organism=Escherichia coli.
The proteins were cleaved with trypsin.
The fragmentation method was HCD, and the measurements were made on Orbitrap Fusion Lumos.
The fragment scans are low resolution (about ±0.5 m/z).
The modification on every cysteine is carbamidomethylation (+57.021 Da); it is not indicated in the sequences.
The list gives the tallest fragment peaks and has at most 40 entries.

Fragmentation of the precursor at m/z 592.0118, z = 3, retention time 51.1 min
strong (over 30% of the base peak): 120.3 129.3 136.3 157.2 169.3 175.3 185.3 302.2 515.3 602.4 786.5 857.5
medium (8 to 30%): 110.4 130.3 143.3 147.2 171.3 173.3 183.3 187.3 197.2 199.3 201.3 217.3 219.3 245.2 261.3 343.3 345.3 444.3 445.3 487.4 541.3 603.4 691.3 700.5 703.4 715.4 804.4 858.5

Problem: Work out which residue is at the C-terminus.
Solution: The residue is arginine (R).

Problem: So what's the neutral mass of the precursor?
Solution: That works out to 1773.014 Da: (m/z − 1.00728) × 3.

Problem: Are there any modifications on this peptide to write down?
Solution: Nope.

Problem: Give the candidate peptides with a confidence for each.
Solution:
1. YGDKVQLLAAIDALKR, 99%

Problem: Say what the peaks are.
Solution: 136.3 (imm Y), 175.3 (y_1), 602.4 (y_5), 857.5 (y_8), 786.5 (y_7), 804.4 (b_7), 487.4 (y_4), 715.4 (y_6), 691.3 (b_6), 858.5 (y_8 iso1), 603.4 (y_5 iso1)

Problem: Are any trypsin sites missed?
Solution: The enzyme failed to cut after K4 and K15, giving a count of 2.

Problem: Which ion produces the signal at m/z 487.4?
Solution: That's y_4 at m/z 487.4, in other words the last 4 residues (ALKR), charge 1+.